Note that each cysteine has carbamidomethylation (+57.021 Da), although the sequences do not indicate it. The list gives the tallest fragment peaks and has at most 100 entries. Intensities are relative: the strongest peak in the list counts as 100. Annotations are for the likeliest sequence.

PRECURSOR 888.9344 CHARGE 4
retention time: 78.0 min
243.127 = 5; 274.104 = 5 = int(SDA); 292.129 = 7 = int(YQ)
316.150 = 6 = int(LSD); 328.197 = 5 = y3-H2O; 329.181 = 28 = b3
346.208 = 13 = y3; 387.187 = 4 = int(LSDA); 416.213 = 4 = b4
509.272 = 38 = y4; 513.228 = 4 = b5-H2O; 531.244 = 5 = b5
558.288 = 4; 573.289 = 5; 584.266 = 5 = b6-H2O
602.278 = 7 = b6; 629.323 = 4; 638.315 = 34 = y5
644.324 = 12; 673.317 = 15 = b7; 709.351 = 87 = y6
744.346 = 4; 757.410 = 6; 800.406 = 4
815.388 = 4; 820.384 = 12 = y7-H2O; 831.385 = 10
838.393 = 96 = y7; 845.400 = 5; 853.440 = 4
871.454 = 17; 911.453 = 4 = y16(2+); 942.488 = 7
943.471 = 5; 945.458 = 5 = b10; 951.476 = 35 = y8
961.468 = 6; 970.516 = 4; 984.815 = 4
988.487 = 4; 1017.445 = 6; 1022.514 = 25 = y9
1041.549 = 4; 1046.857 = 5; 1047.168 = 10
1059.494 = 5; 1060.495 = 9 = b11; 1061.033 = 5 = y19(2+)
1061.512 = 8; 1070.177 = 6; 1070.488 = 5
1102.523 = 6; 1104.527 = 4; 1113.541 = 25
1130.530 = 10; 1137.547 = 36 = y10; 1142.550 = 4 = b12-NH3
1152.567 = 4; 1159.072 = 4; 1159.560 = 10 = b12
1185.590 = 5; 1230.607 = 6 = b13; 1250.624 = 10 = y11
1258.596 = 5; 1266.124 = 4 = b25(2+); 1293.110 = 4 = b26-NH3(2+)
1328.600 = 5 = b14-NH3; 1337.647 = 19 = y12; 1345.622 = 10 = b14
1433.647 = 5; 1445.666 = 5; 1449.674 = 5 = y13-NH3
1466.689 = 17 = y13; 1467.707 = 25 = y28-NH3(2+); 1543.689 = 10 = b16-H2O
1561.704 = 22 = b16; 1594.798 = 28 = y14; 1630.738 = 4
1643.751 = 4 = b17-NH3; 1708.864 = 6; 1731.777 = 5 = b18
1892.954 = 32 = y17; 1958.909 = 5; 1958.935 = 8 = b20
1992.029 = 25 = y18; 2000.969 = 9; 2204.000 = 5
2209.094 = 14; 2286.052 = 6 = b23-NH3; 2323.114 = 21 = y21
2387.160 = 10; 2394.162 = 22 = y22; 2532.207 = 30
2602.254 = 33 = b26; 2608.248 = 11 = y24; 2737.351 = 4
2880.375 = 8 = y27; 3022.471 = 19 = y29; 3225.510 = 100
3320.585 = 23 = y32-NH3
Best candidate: SQLSDAAGSKDVADSEVANLKESLDALEAEYQAK [very high, 99%]
Modified residues: none
Calculated mass: 3551.7115 Da
Precursor error: -0.8 ppm
Matched intensity: 68%
Backbone bonds with an ion: 26 of 33
Observed mass: 3551.708 Da

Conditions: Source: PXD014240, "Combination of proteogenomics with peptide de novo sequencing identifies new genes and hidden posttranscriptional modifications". The sample was prepared from Sordaria macrospora. Mycelium ground in liquid nitrogen, buffer extraction, ethanol precipitation, trypsin or GluC digestion; fractionated peptides on Ultimate 3000 nanoLC with Q Exactive HF, or unfractionated on Orbitrap Fusion Lumos for label-free quantification and PRM; PEAKS searches. Sample conditions: strain: R19027 (wild type); genotype: wild type; genome: PRJNA391581; material: mycelium; time: 7 days; medium: BMM liquid medium; method: trypsin digestion, pH 8. Proteins were subjected to digestion with trypsin.